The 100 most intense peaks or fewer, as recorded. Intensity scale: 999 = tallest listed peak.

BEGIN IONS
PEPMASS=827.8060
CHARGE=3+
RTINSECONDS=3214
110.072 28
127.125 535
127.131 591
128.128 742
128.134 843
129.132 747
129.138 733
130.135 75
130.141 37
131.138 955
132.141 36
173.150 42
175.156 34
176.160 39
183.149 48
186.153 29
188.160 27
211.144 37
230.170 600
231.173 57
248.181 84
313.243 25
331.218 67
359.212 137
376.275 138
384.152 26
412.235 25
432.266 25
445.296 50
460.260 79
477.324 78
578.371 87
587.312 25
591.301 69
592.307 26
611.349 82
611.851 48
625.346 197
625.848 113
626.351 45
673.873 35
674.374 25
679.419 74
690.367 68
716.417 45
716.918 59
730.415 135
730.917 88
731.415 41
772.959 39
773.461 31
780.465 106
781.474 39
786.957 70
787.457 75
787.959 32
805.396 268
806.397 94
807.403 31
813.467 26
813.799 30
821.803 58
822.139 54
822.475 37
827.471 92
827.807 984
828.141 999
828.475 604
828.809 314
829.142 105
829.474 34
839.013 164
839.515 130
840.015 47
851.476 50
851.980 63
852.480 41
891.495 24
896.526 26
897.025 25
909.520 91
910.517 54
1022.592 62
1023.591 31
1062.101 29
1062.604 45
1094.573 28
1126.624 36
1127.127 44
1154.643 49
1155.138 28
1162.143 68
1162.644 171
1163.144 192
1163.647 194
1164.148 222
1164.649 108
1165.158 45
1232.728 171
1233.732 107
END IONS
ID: (+229.16)-ETMVDSK(+229.16)PLIETTTTK(+229.16) [0.99]
Chemical formula: C100[13C]12H192N21[15N]3O35S | Error: -2.2 ppm | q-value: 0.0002 | Protein's organism: Oreochromis niloticus | Neutral mass: 2480.396 Da | Residues the ladder does not order: S6-K7
Labelled peaks:
- tag reporter, 127.125
- tag reporter, 127.131
- tag reporter, 128.128
- tag reporter, 128.134
- tag reporter, 129.132
- tag reporter, 129.138
- tag reporter, 130.135
- tag reporter, 130.141
- tag reporter, 131.138
- tag reporter iso1, 132.141
- internal PL-CO, 183.149
- internal PL, 211.144
- tag ion, 230.170
- tag ion iso1, 231.173
- a1, 331.218
- b1, 359.212
- y1, 376.275
- a2, 432.266
- internal SK(+229.16), 445.296
- b2, 460.260
- y2, 477.324
- y3, 578.371
- b3, 591.301
- b3 iso1, 592.307
- b7++, 625.346
- b7++ iso1, 625.848
- b7++ iso2, 626.351
- b8++, 673.873
- b8++ iso1, 674.374
- y4, 679.419
- b4, 690.367
- b9++, 730.415
- b9++ iso1, 730.917
- b9++ iso2, 731.415
- y5, 780.465
- y5 iso1, 781.474
- b10++, 786.957
- b10++ iso1, 787.457
- b10++ iso2, 787.959
- b5, 805.396
- b5 iso1, 806.397
- b5 iso2, 807.403
- precursor-H2O+++, 821.803
- precursor-H2O+++ iso1, 822.139
- precursor-H2O+++ iso2, 822.475
- precursor+++, 827.807
- precursor+++ iso1, 828.141
- precursor+++ iso2, 828.475
- precursor+++ iso3, 828.809
- y11++, 839.013
- y11++ iso1, 839.515
- y11++ iso2, 840.015
- b11++, 851.476
- b11++ iso1, 851.980
- b11++ iso2, 852.480
- y6-H2O, 891.495
- y12++, 896.526
- y12++ iso1, 897.025
- y7, 1022.592
- y7 iso1, 1023.591
- y15++, 1062.101
- y15++ iso1, 1062.604
- y9, 1232.728
- y9 iso1, 1233.732

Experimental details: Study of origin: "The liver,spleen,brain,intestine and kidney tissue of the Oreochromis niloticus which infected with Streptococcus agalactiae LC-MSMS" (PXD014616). Organism: Oreochromis niloticus niloticus. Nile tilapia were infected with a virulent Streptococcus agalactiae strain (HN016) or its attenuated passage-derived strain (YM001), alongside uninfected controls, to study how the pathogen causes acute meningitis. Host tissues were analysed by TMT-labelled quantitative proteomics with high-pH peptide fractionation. Experimental condition: fraction: 10. Proteolysis: trypsin. Peptides were fragmented with HCD and the spectra were recorded on Q Exactive.